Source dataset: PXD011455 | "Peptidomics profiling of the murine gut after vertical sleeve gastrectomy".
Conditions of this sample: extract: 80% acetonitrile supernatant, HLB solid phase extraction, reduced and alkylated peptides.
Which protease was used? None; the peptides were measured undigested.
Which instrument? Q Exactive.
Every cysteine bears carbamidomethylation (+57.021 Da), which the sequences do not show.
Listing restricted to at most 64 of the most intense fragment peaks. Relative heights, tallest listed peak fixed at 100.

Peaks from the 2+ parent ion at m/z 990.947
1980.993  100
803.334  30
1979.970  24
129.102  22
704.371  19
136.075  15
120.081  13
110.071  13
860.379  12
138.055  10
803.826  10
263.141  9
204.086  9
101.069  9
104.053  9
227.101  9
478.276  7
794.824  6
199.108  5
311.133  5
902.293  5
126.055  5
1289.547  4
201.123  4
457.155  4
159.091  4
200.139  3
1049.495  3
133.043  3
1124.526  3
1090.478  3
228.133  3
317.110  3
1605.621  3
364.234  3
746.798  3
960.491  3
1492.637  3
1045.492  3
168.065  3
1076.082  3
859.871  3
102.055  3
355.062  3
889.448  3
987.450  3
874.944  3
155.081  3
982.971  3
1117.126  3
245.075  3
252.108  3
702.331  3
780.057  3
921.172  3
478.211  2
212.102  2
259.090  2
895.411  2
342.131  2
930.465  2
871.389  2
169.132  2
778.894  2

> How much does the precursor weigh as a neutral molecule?
Subtract 1.00728 from the m/z and multiply the result by 2: 1979.879 Da.

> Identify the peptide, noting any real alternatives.
IIHNPEPEDDESNDLML 0.99

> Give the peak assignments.
102.055: Imm-E
104.053: Imm-M
110.071: Imm-H
263.141: y2
317.110: internal-SND
342.131: internal-PED
364.234: b3
457.155: internal-PEDD
478.276: b4
704.371: b6
794.824: b14-NH3^2
803.334: b14^2
859.871: b15^2
930.465: b8
1045.492: b9